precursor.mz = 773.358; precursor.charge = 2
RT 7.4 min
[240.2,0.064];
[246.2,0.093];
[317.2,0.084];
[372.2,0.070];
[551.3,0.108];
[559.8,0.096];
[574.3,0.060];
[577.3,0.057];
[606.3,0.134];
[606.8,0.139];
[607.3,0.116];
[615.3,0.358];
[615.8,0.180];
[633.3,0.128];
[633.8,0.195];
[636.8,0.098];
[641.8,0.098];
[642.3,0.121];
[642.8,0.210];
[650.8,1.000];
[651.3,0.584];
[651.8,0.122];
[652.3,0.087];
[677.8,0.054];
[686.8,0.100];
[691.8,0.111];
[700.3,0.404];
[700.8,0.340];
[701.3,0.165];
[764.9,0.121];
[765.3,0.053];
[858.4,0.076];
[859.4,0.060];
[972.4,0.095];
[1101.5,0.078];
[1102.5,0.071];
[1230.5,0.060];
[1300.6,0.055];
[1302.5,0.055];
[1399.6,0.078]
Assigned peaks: y2 +VQ 246.2, y3 +A 317.2, y5 +EQ 574.3, b7 700.3, b9 +SA 858.4, b10 +N 972.4, b11 +E 1101.5, b11 2+ 551.3, b12 2+ +Q 615.3, b13 +A 1300.6, b13 2+ 650.8, y13-H2O 1302.5
Interpretation: KPQDSGSSANEQAVQ
Match probability: 0.99
Next best: none in contention
Chemical formula: C61H100N20O27
Share of listed intensity explained: 40%
Cleavages seen: 6 of 14
From protein: Elongin-B (ELOB, Q15370)
Residues: 104-118
Organism: Homo sapiens
Order not shown by the fragments: K1-S7, S8-A9, V14-Q15

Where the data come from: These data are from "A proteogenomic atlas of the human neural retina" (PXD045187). The sample under study is from Homo sapiens. The sample: material: neural retina; clinical group: healthy (no visual impairment). Digested with chymotrypsin. Recorded on timsTOF Pro 2. Expect fragment mass errors of up to 0.5 m/z.